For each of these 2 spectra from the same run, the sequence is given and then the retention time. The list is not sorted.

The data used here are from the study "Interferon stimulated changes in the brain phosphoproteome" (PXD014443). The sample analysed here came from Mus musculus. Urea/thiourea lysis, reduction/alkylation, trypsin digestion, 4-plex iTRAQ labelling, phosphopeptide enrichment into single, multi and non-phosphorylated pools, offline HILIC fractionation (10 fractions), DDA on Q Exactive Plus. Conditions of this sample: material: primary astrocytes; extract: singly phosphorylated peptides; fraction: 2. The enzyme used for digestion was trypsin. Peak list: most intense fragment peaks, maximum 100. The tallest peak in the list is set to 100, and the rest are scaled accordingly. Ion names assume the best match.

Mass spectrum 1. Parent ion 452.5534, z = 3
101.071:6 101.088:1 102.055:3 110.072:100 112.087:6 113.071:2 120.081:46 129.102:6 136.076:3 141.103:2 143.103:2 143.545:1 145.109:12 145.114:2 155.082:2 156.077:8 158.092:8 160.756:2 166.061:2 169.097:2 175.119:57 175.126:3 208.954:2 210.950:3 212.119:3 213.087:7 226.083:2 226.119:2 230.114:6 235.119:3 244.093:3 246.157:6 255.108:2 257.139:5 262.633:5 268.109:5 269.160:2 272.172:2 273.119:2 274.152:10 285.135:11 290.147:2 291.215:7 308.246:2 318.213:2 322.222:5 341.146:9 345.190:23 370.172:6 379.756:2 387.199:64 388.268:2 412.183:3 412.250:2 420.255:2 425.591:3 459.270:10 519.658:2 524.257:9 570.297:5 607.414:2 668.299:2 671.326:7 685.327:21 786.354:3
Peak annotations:
y1 175.119
y2 290.147
y3 387.199
y4 524.257
y4^2 262.633
y5 671.326
y6 786.354
b1 274.152
b2 345.190
b4 570.297
b5 685.327
y1-NH3 158.092
y2-NH3 273.119
y3-NH3 370.172
b5-NH3 668.299
a1 246.157
int. AP-CO 141.103
int. AP 169.097
int. PD 213.087
int. PQ 226.119
int. HP 235.119
int. QD 244.093
int. FH-CO 257.139
int. FH 285.135
int. PQD 341.146
int. APQD 412.183
immonium Q 101.071
immonium E 102.055
immonium H 110.072
immonium R-NH3 112.087
immonium F 120.081
tag ion 145.109
Best match: (itraq4)-EAPQDFHPDR
Conf.: 99%
tR = 55.2 min

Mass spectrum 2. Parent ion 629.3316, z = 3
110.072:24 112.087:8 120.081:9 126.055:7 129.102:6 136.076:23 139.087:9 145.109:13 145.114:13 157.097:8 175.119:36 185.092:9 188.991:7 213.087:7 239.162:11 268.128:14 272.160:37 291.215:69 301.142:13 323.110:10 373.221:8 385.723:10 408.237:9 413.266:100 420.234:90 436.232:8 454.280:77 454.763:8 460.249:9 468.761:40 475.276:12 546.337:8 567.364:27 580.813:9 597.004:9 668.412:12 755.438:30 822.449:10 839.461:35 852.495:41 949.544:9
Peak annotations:
y1 291.215
y2 454.280
y3 567.364
y4 668.412
y5 755.438
y6 852.495
y7 949.544
y7^2 475.276
b3^2 272.160
b5^2 385.723
b6-H3PO4 839.461
b6-H3PO4^2 420.234
b7-H3PO4^2 468.761
int. PS-CO 157.097
int. PS 185.092
immonium R-NH3 112.087
immonium Y 136.076
tag ion 145.109
Best match: (itraq4)-QNRLNS(ph)PPSTIYK(itraq4)
Conf.: 99%
tR = 77.2 min